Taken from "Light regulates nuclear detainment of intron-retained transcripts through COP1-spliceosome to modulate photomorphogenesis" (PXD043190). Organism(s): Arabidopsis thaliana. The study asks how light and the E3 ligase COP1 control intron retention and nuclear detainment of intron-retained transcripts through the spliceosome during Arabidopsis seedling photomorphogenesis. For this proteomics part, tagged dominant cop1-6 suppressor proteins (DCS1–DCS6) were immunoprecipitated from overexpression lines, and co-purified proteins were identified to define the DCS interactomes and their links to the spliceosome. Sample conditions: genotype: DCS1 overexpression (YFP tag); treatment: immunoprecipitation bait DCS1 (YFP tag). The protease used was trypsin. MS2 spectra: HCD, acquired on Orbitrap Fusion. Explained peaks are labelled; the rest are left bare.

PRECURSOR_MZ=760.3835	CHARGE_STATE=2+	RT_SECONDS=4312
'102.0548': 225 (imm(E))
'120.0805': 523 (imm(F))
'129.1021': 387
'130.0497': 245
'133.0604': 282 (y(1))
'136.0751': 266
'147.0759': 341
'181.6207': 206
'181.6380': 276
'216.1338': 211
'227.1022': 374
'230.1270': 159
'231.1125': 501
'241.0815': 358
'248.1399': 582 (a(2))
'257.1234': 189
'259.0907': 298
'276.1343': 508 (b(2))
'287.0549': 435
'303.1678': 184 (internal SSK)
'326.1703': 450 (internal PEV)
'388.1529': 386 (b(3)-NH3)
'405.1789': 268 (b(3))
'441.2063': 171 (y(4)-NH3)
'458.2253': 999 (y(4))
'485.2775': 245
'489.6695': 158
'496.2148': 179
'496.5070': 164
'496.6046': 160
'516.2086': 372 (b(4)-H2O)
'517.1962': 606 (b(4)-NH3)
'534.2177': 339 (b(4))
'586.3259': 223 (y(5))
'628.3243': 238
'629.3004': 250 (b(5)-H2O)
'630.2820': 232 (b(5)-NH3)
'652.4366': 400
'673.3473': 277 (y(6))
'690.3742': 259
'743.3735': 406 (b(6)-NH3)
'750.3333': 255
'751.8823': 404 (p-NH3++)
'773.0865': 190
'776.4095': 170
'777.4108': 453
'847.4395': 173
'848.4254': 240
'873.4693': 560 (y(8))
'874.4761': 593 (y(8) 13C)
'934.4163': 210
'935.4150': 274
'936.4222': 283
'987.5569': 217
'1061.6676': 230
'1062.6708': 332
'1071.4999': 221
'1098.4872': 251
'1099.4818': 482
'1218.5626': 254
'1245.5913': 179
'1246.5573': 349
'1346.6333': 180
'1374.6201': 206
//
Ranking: {"QFEEILSSKPEVN": "99%"}
Molecular formula: C67H106N16O24
Calculated mass: 1518.7566 Da
Error: -2.7 ppm
Intensity explained: 44%
Cleavages seen: 8 of 12
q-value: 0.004
Measured neutral mass: 1518.752 Da
Cleavage: one end was not made by the enzyme
Stretches of unproven order: Q1-F2, L6-S7, P10-V12